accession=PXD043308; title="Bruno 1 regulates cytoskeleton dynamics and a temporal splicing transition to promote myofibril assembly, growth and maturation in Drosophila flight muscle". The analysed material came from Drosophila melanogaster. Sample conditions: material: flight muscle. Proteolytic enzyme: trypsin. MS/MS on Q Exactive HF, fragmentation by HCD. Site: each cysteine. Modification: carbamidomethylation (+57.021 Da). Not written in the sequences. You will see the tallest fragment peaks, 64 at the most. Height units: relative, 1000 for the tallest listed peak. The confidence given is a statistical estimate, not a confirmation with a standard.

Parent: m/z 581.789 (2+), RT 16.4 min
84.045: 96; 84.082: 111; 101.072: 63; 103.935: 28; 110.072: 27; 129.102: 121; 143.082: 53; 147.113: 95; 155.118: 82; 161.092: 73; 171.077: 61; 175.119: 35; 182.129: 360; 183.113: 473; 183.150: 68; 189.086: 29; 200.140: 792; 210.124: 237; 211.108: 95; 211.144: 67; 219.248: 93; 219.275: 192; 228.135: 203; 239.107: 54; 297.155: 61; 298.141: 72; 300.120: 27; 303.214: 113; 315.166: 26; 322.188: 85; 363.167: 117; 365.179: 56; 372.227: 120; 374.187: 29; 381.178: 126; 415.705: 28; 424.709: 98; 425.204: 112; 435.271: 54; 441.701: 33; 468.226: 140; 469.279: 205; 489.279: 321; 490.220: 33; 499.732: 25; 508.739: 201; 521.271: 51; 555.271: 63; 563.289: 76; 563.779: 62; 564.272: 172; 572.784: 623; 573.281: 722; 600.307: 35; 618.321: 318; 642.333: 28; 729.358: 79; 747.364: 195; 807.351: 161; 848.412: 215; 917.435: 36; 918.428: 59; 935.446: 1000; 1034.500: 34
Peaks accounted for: [(935.446, "y8"), (200.140, "a2"), (573.281, "precursor-NH3^2"), (572.784, "precursor-H2O^2"), (489.279, "y4"), (618.321, "y5"), (210.124, "b2-H2O"), (848.412, "y7"), (228.135, "b2"), (508.739, "b9^2"), (747.364, "y6"), (468.226, "y8^2"), (129.102, "y1-H2O"), (303.214, "y2"), (84.082, "imm K-NH3"), (424.709, "y7^2"), (84.045, "imm E-H2O"), (211.108, "b2-NH3"), (147.113, "y1"), (729.358, "y6-H2O"), (161.092, "int. ST-CO"), (298.141, "b3-NH3"), (101.072, "a1"), (297.155, "b3-H2O"), (171.077, "int. ST-H2O"), (365.179, "y6-H2O^2"), (917.435, "y8-H2O"), (600.307, "y5-H2O"), (374.187, "y6^2"), (189.086, "int. ST"), (415.705, "y7-H2O^2"), (315.166, "b3"), (499.732, "b9-H2O^2")]
Shortlist:
1. QVSTEEGERK, probability 99%
Modified residues: none; Elemental formula: C46H79N15O20; Calculated monoisotopic mass: 1161.5626 Da; Cleavages seen: 7 of 9; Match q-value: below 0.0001; Source protein: Ras-related protein Rab6 (Rab6, O18334); Residues: 134-143; Species: Drosophila melanogaster; Order not shown by the fragments: Q1-V2, G7-E8